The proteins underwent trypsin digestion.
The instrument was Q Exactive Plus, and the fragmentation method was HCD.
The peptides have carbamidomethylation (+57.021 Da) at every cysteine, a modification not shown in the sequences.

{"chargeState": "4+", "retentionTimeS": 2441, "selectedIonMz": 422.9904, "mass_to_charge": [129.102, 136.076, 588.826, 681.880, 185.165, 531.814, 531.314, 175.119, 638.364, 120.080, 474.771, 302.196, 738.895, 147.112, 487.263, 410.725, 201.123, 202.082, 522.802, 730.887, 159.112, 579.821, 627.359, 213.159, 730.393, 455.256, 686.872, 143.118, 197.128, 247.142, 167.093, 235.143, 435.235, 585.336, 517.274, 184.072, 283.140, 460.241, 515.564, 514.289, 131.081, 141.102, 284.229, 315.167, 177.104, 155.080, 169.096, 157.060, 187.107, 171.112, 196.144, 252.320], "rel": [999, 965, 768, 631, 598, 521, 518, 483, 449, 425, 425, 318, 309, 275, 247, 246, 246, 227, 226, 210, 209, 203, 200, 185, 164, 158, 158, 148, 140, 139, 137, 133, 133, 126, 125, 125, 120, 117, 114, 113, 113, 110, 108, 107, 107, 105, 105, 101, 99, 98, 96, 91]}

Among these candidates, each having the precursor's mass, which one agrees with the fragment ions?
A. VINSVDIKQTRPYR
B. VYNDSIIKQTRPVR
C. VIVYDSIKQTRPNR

Choice A, VINSVDIKQTRPYR. Counting the matched b and y ions gives 10 for A, 1 for B and 3 for C.

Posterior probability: 0.99
Assignments: 136.076 (imm Y) | 588.826 (y9^2) | 681.880 (y11^2) | 185.165 (a2) | 531.814 (y8^2 13C) | 531.314 (y8^2) | 175.119 (y1) | 638.364 (y10^2) | 474.771 (y7^2) | 738.895 (y12^2) | 410.725 (y6^2) | 202.082 (int NS) | 522.802 (y8-NH3^2) | 159.112 (int SV-CO) | 579.821 (y9-H2O^2) | 213.159 (b2) | 730.393 (y12-NH3^2) | 435.235 (y3) | 184.072 (int NS-H2O) | 315.167 (int INS) | 169.096 (int SV-H2O) | 187.107 (int SV)